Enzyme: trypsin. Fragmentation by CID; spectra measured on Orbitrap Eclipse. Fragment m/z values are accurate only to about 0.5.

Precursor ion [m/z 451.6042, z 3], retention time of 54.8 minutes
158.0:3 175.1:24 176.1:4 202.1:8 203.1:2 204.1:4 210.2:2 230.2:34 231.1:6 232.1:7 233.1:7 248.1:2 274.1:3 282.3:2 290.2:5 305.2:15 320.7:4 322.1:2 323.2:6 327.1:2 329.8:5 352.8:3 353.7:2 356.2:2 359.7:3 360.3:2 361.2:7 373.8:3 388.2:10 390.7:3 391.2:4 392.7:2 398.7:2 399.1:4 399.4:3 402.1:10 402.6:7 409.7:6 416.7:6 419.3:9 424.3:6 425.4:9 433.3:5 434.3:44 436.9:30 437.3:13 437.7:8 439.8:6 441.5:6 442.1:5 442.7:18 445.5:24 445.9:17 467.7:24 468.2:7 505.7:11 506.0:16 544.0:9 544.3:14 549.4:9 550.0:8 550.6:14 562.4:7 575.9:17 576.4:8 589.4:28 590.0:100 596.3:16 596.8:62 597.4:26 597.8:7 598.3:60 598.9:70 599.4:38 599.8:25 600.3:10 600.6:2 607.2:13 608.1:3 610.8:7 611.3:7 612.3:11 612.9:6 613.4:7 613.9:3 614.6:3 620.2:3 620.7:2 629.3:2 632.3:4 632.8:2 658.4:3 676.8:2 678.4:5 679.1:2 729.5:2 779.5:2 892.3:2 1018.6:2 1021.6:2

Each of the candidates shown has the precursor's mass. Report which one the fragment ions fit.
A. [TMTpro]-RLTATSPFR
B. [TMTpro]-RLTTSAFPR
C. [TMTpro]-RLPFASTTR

Answer: A

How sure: 0.99
Interpreted peaks:
  175.1 y(1)
  419.3 y(3)
  506.0 y(4)
  607.2 y(5)
  678.4 y(6)
  779.5 y(7)
  373.8 b(4)^2
  424.3 b(5)^2
  467.7 b(6)^2
  590.0 b(8)^2
  305.2 y(2)-17
  402.1 y(3)-17
  658.4 b(3)-17
  433.3 a(1)
  445.9 p-18^3
  608.1 y(5) 13C